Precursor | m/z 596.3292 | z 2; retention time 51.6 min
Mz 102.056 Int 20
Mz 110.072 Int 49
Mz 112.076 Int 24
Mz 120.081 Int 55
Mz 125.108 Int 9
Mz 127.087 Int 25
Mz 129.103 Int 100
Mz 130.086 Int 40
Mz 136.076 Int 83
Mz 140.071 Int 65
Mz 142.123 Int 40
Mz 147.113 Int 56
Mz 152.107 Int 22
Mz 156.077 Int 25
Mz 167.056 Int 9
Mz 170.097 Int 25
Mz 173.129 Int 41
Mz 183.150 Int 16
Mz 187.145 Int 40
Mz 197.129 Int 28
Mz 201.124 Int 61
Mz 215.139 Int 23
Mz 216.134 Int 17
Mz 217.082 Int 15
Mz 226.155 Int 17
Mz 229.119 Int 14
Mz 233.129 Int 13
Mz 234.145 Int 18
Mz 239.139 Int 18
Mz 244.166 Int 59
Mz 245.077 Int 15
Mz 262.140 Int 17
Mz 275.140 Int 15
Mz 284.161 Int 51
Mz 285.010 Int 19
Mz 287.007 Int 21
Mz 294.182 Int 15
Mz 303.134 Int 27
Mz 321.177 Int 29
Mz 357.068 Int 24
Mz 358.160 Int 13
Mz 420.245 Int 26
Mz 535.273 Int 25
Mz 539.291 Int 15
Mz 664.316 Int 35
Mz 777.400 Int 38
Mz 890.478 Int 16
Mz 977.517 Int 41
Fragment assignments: 147.113 y(1) +K | 234.145 y(2) +S | 321.177 y(3) +S | 420.245 y(4) +V | 535.273 y(5) +D | 664.316 y(6) +E | 777.400 y(7) +L | 890.478 y(8) +L | 977.517 y(9) +S | 215.139 b(2) +LT | 129.103 y(1)-H2O | 130.086 y(1)-NH3 | 216.134 y(2)-H2O | 197.129 b(2)-H2O | 284.161 b(3)-H2O | 187.145 a(2) | 358.160 int(LED) | 102.056 immonium E
Rank 1: LTSLLEDVSSK
Est. probability: 99%
Other candidates: -
Theoretical neutral mass: 1190.6394 Da | Precursor mass error: +3.7 ppm | Intensity explained: 42% | Source protein: Afamin (AFM, F7B3I5) | Protein positions: 255-265 | Species: Equus caballus | Peptide ends: one end was not made by the enzyme | Residues the ladder does not order: L1-T2

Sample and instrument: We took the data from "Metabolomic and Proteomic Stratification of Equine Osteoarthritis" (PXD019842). Taxon: Equus caballus. Synovial fluid from horses with varying osteoarthritis severity was analysed by label-free proteomics, both native and after ProteoMiner depletion. The study aims to find protein markers that stratify osteoarthritis severity. The sample was digested using trypsin. Analysis was carried out on Q Exactive.